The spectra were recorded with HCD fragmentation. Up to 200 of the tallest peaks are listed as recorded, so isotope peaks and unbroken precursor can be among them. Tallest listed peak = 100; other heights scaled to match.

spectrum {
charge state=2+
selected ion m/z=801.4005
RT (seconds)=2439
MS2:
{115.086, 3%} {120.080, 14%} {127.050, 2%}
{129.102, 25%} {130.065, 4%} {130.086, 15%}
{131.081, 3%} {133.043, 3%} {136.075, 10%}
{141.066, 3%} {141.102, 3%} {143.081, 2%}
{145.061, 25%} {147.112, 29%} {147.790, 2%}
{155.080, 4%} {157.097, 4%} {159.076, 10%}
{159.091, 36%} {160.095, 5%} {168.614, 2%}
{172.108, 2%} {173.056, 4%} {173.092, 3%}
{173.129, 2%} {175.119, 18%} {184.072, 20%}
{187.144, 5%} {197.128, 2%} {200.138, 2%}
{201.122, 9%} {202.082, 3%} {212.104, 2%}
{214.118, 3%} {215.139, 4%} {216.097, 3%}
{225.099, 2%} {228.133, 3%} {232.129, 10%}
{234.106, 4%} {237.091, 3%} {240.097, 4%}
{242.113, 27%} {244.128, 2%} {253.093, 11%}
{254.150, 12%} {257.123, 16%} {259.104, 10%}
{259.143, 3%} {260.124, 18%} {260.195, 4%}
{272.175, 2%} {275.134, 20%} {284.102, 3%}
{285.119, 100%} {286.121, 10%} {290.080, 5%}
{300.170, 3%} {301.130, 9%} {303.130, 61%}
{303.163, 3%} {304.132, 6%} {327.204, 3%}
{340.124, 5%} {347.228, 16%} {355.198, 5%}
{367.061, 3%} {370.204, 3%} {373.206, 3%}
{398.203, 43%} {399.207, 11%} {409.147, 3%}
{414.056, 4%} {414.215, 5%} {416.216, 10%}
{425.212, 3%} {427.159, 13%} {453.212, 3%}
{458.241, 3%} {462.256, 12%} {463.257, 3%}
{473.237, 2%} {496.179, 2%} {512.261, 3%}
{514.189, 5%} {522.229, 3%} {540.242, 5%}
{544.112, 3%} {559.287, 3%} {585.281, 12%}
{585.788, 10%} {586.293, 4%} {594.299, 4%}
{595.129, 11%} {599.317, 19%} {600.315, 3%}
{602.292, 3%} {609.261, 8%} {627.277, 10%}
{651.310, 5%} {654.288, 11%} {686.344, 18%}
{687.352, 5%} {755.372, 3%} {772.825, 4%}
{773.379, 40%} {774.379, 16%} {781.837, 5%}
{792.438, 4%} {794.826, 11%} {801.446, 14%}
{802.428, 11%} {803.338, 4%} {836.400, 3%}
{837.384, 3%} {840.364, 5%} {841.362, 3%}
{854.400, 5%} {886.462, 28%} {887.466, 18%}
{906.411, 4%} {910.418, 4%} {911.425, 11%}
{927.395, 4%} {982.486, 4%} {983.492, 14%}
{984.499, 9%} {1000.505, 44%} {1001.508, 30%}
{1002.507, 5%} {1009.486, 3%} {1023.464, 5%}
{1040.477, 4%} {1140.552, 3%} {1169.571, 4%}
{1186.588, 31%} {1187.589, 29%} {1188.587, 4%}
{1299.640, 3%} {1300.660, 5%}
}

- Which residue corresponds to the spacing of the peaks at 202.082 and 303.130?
  Delta = 101.048; match: threonine (T) (residue mass 101.048).

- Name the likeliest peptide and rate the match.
  1) [+43.0058]-TGTLWNLSSHDSIK, confident, 99%

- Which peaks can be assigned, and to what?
  b3-H2O 285.119
b3 303.130
y9 1000.505
b4-H2O 398.203
y7 773.379
imm(W) 159.091
y10 1186.588
y9 M+1 1001.508
y1 147.112
y10 M+1 1187.589
y8 886.462
b1 145.061
y1-H2O 129.102
b2-H2O 184.072
a3 275.134
y5 599.317
y6 686.344
y8 M+1 887.466
y7 M+1 774.379
y3 347.228
y1-NH3 130.086
y9-NH3 983.492
int(SSHD) 427.159
y4 462.256
y10-NH3 2+ 585.281
b4-H2O M+1 399.207
int(HD) 253.093
y10-NH3 2+ M+1 585.788
b3-H2O M+1 286.121
int(GT) 159.076
b4 416.216
int(LS) 201.122
y9-NH3 M+1 984.499
int(WN) 301.130
b3 M+1 304.132
y6 M+1 687.352
int(LWN) 414.215
y9 M+2 1002.507
int(TL-CO) 187.144
imm(W) M+1 160.095
int(SHD) 340.124
y10 M+2 1188.587
y10-NH3 1169.571
int(TL) 215.139
y2 260.195
y10-NH3 2+ M+2 586.293
y9-H2O 982.486
int(HDSI) 453.212
b5 602.292
b10 1140.552
int(GT-CO) 131.081
int(GTLW) 458.241
int(NL) 228.133
int(GT-H2O) 141.066
int(LW) 300.170
int(LSSH) 425.212
y7-H2O 755.372
b2 202.082
y4 M+1 463.257
y5 M+1 600.315
int(SH) 225.099
int(LW-CO) 272.175
int(NL-CO) 200.138
int(LS-CO) 173.129
int(TL-H2O) 197.128

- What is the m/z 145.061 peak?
  Ion b1 is the peak at m/z 145.061: the first residue (T), charge 1+.

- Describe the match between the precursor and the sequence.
  Error in ppm: +1.2 (calculated m/z 801.3995).

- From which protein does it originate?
  Catenin delta-1 (CTNND1, O60716), residues 473 to 486.